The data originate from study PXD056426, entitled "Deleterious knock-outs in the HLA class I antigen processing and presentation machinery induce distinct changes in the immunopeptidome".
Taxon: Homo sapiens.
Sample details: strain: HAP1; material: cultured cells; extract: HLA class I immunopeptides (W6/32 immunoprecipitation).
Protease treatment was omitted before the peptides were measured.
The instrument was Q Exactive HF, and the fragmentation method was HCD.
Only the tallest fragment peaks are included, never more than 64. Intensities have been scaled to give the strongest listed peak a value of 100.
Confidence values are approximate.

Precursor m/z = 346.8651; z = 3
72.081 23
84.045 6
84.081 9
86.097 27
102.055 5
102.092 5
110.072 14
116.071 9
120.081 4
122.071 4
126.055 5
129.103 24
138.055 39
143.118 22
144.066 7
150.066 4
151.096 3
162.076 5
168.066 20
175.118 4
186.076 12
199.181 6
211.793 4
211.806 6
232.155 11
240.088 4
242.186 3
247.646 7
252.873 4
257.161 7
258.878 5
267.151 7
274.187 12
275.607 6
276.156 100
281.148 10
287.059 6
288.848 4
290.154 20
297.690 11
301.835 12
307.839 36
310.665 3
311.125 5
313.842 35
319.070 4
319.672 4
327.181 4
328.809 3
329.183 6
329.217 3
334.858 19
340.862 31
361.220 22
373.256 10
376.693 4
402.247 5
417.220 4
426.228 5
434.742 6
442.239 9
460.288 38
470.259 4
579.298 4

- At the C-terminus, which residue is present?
  V, valine.

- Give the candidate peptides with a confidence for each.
  GLRDHSVRV, probability 0.99

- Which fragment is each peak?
  460.288 -> y4 | 340.862 -> precursor-H2O+++ | 86.097 -> imm(L/I) | 72.081 -> imm(V) | 143.118 -> a2 | 290.154 -> b5++ | 110.072 -> imm(H) | 274.187 -> y2 | 373.256 -> y3 | 281.148 -> b5-H2O++ | 442.239 -> b4 | 257.161 -> y2-NH3 | 434.742 -> y7++ | 426.228 -> y7-NH3++ | 579.298 -> b5

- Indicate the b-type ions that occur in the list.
  b4 and b5.

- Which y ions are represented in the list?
  y2, y3, y4 and y7.

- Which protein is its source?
  Lipid droplet-regulating VLDL assembly factor AUP1 (AUP1, Q9Y679), residues 83 to 91.

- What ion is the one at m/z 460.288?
  The signal at m/z 460.288 corresponds to y4, namely the last 4 residues (SVRV), charge 1+.